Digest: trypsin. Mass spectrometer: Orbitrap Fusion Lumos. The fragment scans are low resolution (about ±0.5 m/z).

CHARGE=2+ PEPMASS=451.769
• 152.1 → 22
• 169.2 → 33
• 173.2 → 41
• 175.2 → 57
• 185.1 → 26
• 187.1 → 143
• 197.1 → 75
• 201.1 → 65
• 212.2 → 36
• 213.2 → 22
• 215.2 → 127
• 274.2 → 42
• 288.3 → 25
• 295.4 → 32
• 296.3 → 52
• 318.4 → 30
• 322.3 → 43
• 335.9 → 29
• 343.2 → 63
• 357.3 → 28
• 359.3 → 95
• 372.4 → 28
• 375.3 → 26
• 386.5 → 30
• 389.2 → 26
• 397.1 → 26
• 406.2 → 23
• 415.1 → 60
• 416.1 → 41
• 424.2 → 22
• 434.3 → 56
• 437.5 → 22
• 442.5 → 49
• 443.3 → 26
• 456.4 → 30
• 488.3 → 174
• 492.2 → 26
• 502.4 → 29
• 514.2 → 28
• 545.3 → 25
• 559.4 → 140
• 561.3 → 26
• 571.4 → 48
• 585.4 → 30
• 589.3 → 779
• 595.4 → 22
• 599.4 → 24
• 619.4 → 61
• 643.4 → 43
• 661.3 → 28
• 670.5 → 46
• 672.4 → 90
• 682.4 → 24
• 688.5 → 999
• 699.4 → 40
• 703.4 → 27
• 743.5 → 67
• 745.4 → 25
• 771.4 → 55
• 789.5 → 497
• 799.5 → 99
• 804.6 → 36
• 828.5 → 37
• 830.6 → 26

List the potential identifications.
LTVTEALR (99%)

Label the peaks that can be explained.
y1 175.2 | a2 187.1 | b2-H2O 197.1 | b2 215.2 | y2 288.3 | b3-H2O 296.3 | y3 359.3 | y4 488.3 | y5-H2O 571.4 | y5 589.3 | y6 688.5 | y7-H2O 771.4 | y7 789.5

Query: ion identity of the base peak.
Peak at m/z 688.5, assigned y6: the last 6 residues (VTEALR), charge 1+.

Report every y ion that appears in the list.
y1, y2, y3, y4, y5, y6 and y7.

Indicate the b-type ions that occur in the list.
b2.

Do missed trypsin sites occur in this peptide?
None were missed.